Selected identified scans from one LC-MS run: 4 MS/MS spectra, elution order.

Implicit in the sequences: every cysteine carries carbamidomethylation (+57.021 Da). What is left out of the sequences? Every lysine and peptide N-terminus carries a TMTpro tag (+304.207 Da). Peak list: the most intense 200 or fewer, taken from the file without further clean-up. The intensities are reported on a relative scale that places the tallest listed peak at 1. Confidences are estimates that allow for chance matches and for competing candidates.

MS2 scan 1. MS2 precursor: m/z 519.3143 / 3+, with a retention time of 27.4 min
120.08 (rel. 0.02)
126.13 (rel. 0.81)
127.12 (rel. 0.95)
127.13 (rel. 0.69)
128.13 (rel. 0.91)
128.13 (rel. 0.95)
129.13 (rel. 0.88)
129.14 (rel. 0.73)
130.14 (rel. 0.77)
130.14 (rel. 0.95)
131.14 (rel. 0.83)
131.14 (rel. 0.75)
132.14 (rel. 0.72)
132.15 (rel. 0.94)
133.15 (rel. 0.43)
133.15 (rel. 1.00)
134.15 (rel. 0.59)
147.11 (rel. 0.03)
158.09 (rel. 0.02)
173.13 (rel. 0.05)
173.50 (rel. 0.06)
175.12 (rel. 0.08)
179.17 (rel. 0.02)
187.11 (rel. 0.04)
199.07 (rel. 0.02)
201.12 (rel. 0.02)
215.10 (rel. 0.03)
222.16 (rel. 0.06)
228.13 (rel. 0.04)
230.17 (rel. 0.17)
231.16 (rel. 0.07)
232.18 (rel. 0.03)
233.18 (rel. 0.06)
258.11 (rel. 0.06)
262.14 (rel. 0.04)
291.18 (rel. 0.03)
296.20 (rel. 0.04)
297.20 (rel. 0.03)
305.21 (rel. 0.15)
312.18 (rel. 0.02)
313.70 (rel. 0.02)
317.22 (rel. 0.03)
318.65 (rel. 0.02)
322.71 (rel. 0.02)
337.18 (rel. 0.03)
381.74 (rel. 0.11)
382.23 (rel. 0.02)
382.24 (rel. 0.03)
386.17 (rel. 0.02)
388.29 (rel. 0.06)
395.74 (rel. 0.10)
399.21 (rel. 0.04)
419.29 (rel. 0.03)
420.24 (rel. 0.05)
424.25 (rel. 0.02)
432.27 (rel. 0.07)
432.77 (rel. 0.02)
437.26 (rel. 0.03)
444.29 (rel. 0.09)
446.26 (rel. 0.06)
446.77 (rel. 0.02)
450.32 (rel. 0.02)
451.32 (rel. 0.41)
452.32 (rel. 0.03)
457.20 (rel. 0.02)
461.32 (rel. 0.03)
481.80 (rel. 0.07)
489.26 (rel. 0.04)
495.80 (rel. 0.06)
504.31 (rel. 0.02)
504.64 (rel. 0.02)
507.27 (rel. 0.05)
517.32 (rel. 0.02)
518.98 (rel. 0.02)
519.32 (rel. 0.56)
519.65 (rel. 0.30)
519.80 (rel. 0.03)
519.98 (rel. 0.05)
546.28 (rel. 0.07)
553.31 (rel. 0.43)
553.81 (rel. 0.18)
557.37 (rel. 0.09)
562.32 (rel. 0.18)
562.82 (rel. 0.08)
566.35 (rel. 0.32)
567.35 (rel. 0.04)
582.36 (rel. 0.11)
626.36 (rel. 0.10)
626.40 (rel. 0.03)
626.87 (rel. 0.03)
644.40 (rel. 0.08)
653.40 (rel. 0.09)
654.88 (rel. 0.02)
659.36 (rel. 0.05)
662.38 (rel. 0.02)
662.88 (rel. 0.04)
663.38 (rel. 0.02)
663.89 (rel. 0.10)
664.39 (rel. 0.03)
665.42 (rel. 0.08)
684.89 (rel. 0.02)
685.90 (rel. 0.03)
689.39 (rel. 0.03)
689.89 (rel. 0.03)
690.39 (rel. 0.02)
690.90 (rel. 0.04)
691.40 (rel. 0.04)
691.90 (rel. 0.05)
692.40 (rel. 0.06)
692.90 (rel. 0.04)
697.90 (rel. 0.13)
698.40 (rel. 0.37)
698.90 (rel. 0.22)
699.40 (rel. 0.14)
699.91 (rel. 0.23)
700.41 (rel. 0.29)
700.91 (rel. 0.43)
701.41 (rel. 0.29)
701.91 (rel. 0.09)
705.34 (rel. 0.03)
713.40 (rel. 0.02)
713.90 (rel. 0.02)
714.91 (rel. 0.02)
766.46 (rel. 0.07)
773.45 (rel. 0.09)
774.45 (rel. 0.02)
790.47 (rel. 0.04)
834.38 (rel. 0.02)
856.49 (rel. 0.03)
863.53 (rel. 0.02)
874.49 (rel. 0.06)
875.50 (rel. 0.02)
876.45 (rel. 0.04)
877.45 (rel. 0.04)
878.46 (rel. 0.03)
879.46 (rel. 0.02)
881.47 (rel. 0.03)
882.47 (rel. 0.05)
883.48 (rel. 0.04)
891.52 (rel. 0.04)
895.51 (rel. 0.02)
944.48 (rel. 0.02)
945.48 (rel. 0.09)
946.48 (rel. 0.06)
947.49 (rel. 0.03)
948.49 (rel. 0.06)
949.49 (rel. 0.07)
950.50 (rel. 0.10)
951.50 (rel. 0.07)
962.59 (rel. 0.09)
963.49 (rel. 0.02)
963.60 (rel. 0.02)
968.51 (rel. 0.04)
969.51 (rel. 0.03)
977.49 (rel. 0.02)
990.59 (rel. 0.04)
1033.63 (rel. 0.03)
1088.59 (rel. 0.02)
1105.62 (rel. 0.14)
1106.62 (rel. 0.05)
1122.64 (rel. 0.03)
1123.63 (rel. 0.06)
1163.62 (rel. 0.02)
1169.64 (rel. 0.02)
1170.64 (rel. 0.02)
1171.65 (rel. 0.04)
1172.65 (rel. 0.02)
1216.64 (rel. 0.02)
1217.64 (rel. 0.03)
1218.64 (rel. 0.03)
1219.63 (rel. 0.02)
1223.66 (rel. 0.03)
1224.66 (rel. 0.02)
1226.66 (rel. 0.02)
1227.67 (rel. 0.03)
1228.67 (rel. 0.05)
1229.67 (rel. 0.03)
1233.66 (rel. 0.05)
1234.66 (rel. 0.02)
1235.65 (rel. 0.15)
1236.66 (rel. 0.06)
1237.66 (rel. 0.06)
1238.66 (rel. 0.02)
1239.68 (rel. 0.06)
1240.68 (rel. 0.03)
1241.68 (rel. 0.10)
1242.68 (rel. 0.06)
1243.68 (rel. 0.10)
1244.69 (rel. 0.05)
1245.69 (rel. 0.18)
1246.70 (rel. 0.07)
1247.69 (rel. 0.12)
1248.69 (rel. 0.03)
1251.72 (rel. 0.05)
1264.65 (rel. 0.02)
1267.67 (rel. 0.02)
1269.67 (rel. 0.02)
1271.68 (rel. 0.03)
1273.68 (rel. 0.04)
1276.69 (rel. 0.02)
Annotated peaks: 126.13 tag reporter, 127.12 tag reporter, 127.13 tag reporter, 128.13 tag reporter, 128.13 tag reporter, 129.13 tag reporter, 129.14 tag reporter, 130.14 tag reporter, 130.14 tag reporter, 131.14 tag reporter, 131.14 tag reporter, 132.14 tag reporter, 132.15 tag reporter, 133.15 tag reporter, 133.15 tag reporter, 134.15 tag reporter, 231.16 b1++, 305.21 intact tag, 322.71 b3-NH3++, 395.74 b4++, 437.26 b5-H2O++, 446.26 b5++, 446.77 b5++ isotope, 451.32 y1, 452.32 y1 isotope, 461.32 b1, 495.80 b6++, 519.32 precursor+++, 519.65 precursor+++ isotope, 519.98 precursor+++ 2nd isotope, 553.31 b7++, 553.81 b7++ isotope, 557.37 b2-NH3, 566.35 y2, 567.35 y2 isotope, 644.40 b3-NH3, 665.42 y3, 766.46 y4, 773.45 b4-NH3, 774.45 b4-NH3 isotope, 790.47 b4, 863.53 a5, 874.49 b5-NH3, 875.50 b5-NH3 isotope, 891.52 b5, 895.51 y5, 962.59 a6, 963.60 a6 isotope, 990.59 b6, 1088.59 b7-NH3, 1105.62 b7, 1106.62 b7 isotope
Call: RLSETVDK, 0.99
Mods: only the fixed ones
Calculated mass: 1554.9227 Da
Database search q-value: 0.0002
Precursor neutral mass: 1554.921 Da

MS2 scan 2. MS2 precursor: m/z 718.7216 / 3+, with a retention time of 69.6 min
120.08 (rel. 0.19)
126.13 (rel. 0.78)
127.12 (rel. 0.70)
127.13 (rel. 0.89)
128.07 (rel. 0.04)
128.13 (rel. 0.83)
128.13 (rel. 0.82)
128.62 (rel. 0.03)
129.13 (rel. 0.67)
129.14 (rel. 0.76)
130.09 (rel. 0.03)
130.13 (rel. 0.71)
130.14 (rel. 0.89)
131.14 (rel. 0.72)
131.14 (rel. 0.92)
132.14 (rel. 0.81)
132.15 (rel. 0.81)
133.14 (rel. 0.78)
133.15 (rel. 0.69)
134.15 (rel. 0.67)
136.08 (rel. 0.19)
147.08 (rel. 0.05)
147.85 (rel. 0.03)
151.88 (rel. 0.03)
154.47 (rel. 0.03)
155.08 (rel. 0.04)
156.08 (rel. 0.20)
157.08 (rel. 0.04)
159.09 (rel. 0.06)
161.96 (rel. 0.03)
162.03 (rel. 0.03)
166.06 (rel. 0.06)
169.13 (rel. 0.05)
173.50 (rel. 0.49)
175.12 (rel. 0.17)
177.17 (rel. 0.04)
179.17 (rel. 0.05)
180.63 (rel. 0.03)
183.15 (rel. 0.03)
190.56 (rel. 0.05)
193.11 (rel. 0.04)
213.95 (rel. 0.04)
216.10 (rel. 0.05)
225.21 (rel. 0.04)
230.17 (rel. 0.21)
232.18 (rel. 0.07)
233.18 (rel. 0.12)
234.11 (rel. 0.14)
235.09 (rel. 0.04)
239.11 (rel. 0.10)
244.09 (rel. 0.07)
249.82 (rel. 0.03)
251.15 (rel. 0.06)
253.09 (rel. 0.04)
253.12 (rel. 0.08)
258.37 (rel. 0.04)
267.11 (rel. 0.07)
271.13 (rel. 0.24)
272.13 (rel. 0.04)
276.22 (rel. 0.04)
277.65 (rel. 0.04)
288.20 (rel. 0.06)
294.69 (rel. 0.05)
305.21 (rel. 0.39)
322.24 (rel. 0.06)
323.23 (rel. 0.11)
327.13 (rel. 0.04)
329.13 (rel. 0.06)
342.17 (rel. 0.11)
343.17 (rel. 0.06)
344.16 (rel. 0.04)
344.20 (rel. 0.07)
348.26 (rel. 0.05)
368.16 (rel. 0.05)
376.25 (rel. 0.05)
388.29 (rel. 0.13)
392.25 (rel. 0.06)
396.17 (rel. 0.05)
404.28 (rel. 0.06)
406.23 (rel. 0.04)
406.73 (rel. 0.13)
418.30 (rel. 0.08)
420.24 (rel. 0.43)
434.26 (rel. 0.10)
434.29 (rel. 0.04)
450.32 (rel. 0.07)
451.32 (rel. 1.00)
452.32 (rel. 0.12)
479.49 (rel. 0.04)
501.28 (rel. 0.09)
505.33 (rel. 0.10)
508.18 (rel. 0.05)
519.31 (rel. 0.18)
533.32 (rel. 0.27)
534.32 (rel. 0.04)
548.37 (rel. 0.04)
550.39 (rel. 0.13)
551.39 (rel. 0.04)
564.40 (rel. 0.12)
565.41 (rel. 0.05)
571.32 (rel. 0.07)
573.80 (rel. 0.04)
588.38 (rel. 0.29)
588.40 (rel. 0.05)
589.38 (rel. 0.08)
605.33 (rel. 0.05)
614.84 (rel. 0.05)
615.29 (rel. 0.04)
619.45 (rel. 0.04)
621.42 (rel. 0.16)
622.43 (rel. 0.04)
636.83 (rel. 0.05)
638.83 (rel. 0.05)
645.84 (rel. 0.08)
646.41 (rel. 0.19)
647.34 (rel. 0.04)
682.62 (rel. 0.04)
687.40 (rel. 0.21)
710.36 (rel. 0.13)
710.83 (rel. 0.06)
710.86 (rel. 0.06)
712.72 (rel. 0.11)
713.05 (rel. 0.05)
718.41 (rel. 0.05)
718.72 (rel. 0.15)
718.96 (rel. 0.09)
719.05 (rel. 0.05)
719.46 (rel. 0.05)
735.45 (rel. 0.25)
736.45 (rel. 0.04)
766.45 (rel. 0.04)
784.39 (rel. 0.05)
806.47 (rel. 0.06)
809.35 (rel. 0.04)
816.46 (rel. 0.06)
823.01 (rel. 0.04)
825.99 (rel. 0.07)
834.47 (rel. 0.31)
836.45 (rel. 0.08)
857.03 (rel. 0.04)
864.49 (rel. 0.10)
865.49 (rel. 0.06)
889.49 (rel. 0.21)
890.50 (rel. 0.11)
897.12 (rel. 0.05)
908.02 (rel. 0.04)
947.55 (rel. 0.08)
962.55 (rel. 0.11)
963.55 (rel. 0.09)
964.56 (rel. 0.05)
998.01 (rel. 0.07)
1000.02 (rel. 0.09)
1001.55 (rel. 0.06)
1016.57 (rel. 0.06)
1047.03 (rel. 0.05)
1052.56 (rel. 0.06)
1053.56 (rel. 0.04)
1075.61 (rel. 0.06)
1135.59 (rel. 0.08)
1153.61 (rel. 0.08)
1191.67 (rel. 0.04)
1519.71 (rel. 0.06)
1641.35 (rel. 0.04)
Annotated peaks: 120.08 imm F, 126.13 tag reporter, 127.12 tag reporter, 127.13 tag reporter, 128.13 tag reporter, 128.13 tag reporter, 129.13 tag reporter, 129.14 tag reporter, 130.13 tag reporter, 130.14 tag reporter, 131.14 tag reporter, 131.14 tag reporter, 132.14 tag reporter, 132.15 tag reporter, 133.14 tag reporter, 133.15 tag reporter, 134.15 tag reporter, 136.08 imm Y, 294.69 y2++, 305.21 intact tag, 368.16 int. THE, 392.25 a1, 420.24 b1, 434.29 y1-NH3, 451.32 y1, 452.32 y1 isotope, 501.28 y5++, 505.33 a2, 533.32 b2, 534.32 b2 isotope, 588.38 y2, 589.38 y2 isotope, 636.83 b8-H2O++, 645.84 b8++, 646.41 b3, 710.36 b9++, 710.86 b9++ isotope, 712.72 precursor-H2O+++, 713.05 precursor-H2O+++ isotope, 718.72 precursor+++, 719.05 precursor+++ isotope, 735.45 y3, 736.45 y3 isotope, 864.49 y4, 865.49 y4 isotope, 889.49 b5, 890.50 b5 isotope, 1001.55 y5, 1052.56 b6, 1053.56 b6 isotope, 1135.59 b7-H2O, 1153.61 b7
Call: DILQDYTHEFHK, 0.99
Mods: only the fixed ones
Calculated mass: 2153.1402 Da
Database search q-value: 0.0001
Precursor neutral mass: 2153.143 Da

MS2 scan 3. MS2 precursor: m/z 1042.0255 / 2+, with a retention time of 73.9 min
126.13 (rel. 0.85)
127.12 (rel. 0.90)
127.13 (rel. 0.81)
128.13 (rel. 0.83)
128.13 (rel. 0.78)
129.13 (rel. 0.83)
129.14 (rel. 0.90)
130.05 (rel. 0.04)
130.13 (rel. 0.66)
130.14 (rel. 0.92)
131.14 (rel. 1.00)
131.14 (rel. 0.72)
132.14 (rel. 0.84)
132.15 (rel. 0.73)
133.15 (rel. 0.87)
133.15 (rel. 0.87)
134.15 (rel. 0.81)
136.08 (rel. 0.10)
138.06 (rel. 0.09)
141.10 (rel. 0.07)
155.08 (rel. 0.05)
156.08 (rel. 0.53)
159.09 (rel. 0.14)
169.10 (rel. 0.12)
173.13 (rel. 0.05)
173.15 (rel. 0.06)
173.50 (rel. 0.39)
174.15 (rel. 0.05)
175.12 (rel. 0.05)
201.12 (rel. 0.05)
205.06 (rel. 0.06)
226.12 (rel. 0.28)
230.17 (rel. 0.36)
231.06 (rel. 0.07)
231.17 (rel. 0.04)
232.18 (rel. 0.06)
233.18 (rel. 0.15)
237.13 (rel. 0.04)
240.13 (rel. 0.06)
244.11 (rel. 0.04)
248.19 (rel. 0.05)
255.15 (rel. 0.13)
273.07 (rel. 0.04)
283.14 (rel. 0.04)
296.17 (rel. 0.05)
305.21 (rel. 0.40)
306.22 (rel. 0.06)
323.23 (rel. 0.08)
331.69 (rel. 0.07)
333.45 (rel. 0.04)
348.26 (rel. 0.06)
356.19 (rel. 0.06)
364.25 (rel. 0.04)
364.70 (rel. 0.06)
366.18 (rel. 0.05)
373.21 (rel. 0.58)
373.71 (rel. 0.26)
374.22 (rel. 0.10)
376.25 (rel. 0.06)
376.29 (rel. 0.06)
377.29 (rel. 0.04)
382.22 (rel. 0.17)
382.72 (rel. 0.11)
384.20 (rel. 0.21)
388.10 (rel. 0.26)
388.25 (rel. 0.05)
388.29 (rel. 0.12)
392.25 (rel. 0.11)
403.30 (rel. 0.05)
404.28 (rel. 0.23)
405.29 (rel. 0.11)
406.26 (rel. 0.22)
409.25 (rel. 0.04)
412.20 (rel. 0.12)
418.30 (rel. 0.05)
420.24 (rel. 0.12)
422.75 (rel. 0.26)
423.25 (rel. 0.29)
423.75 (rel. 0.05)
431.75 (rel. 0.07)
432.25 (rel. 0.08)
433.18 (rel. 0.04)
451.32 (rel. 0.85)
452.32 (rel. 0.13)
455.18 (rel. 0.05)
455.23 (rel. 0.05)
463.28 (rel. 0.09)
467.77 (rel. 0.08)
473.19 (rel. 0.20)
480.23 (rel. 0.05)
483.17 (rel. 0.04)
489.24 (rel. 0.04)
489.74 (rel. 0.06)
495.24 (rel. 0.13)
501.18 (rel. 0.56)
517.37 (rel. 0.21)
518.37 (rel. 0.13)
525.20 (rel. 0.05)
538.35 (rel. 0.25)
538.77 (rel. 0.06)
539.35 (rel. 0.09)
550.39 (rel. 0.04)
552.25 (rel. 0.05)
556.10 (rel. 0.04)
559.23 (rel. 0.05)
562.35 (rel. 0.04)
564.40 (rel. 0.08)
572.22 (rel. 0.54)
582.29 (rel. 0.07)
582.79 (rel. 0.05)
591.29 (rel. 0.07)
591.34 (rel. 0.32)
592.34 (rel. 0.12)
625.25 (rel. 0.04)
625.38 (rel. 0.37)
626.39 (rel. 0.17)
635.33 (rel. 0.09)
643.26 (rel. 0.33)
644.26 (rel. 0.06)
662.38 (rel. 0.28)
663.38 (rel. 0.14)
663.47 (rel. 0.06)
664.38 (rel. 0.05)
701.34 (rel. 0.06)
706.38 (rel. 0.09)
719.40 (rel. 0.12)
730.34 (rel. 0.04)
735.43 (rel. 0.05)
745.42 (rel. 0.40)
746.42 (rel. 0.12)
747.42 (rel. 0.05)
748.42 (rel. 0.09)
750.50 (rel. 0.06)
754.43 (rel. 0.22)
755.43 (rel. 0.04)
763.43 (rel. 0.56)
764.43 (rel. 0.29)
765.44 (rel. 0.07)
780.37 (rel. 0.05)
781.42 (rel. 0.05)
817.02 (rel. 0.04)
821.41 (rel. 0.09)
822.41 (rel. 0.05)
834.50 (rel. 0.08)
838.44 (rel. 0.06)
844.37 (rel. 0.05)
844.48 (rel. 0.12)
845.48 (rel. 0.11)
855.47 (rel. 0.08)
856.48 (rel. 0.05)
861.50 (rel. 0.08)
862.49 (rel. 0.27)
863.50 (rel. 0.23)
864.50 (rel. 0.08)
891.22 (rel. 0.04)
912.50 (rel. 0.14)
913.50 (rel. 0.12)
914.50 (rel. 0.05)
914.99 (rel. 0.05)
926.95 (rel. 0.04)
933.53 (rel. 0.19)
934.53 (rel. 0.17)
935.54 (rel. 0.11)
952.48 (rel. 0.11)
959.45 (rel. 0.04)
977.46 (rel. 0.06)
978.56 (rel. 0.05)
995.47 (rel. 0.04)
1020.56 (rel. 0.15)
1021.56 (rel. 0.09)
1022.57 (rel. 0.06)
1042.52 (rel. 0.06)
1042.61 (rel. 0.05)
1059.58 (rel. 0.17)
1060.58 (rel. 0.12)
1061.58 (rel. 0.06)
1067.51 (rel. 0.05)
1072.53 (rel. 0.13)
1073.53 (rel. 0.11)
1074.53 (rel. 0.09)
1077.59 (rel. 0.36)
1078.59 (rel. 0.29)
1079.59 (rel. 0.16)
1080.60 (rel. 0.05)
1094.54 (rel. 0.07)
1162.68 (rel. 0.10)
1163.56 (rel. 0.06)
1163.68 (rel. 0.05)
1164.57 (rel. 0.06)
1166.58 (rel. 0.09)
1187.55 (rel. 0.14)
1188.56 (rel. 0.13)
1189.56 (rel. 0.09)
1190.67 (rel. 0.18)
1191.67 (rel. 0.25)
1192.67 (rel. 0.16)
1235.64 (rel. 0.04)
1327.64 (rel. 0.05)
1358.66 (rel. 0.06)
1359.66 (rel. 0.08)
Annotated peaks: 126.13 tag reporter, 127.12 tag reporter, 127.13 tag reporter, 128.13 tag reporter, 128.13 tag reporter, 129.13 tag reporter, 129.14 tag reporter, 130.13 tag reporter, 130.14 tag reporter, 131.14 tag reporter, 131.14 tag reporter, 132.14 tag reporter, 132.15 tag reporter, 133.15 tag reporter, 133.15 tag reporter, 134.15 tag reporter, 136.08 imm Y, 156.08 y1, 159.09 imm W, 237.13 y2-H2O, 255.15 y2, 305.21 intact tag, 306.22 intact tag isotope, 356.19 y3, 364.25 a1, 392.25 b1, 706.38 b3, 821.41 b4, 822.41 b4 isotope, 977.46 b6-H2O, 995.47 b6, 1094.54 b7, 1163.56 b8-H2O, 1164.57 b8-H2O isotope, 1359.66 y14-H2O
Call: SWQDSSVSYAAGALTVH, 0.90
Mods: only the fixed ones
Calculated mass: 2082.0343 Da
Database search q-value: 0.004
Precursor neutral mass: 2082.036 Da

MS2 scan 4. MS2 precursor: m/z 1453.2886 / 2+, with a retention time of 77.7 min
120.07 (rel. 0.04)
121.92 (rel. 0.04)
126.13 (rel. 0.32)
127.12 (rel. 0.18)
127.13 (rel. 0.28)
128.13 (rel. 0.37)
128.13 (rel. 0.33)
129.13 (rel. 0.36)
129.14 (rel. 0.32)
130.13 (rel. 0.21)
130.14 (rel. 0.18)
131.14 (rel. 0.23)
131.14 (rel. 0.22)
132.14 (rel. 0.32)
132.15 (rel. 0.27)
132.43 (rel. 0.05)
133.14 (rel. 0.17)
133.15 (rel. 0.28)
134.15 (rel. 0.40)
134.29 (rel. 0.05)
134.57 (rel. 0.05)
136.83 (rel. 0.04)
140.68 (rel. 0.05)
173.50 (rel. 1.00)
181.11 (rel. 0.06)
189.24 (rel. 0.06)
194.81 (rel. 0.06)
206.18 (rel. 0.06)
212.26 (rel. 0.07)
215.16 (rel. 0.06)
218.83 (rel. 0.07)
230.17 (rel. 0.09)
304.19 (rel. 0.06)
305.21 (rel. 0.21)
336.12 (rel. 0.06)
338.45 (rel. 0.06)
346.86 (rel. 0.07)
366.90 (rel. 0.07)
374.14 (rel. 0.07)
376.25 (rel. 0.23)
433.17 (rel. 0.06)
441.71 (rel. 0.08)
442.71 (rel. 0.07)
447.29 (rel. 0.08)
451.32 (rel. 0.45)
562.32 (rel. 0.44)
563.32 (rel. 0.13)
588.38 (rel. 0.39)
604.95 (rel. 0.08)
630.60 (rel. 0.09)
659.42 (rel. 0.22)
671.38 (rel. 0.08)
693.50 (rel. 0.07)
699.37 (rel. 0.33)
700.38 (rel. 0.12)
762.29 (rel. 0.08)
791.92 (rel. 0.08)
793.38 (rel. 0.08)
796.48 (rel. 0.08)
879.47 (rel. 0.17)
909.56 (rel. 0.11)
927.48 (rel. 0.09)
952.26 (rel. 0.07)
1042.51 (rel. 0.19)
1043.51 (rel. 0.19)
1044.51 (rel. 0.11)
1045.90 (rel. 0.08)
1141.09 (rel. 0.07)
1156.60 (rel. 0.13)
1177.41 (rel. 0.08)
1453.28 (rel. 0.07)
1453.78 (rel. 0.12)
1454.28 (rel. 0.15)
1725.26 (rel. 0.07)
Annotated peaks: 126.13 tag reporter, 127.12 tag reporter, 127.13 tag reporter, 128.13 tag reporter, 128.13 tag reporter, 129.13 tag reporter, 129.14 tag reporter, 130.13 tag reporter, 130.14 tag reporter, 131.14 tag reporter, 131.14 tag reporter, 132.14 tag reporter, 132.15 tag reporter, 133.14 tag reporter, 133.15 tag reporter, 134.15 tag reporter, 305.21 intact tag, 376.25 b1, 447.29 b2, 451.32 y1, 562.32 b3, 563.32 b3 isotope, 588.38 y2, 659.42 y3, 671.38 a4, 699.37 b4, 700.38 b4 isotope, 796.48 y4, 909.56 y5, 927.48 b6, 1042.51 b7, 1043.51 b7 isotope, 1044.51 b7 2nd isotope, 1453.28 precursor++, 1453.78 precursor++ isotope, 1454.28 precursor++ 2nd isotope
Call: AADHVEDLPGALSTLSDLHAHK, 0.99
Mods: only the fixed ones
Calculated mass: 2904.5591 Da
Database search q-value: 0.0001
Precursor neutral mass: 2904.563 Da

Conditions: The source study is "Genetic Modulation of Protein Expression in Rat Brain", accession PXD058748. The sample comes from Rattus norvegicus. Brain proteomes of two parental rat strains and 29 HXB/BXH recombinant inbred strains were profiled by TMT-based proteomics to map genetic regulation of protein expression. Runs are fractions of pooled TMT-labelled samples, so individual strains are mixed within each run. Conditions of this sample: material: whole brain. The peptides result from digestion with trypsin. These are HCD spectra acquired on Orbitrap Fusion.